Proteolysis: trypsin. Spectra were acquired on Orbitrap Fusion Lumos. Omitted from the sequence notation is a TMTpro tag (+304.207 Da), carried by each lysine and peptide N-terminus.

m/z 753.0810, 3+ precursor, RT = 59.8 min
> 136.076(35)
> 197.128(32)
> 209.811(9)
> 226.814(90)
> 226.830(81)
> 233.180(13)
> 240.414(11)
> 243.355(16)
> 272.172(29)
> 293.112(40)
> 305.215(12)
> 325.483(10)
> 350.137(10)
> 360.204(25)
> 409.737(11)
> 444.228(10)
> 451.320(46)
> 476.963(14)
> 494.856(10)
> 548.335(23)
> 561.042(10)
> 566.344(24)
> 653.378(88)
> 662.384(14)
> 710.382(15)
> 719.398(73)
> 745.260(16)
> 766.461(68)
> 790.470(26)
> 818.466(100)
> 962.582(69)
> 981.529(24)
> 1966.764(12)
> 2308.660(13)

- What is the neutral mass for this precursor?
  Neutral mass = 3 × (m/z − 1.00728) = 2256.221 Da.

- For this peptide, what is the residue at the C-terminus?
  That is lysine (K).

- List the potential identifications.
  GSVNGVYEGQPVISDK [0.99]

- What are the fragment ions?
  451.32 = y1; 566.34 = y2; 653.38 = y3; 766.46 = y4; 962.58 = y6; 548.34 = b3; 662.38 = b4; 719.40 = b5; 818.47 = b6; 981.53 = b7; 790.47 = a6; 197.13 = int PV; 293.11 = int YE; 136.08 = imm. Y; 305.22 = cleaved tag

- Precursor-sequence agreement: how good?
  Using the theoretical m/z of 753.0822, one obtains an error of -1.6 ppm.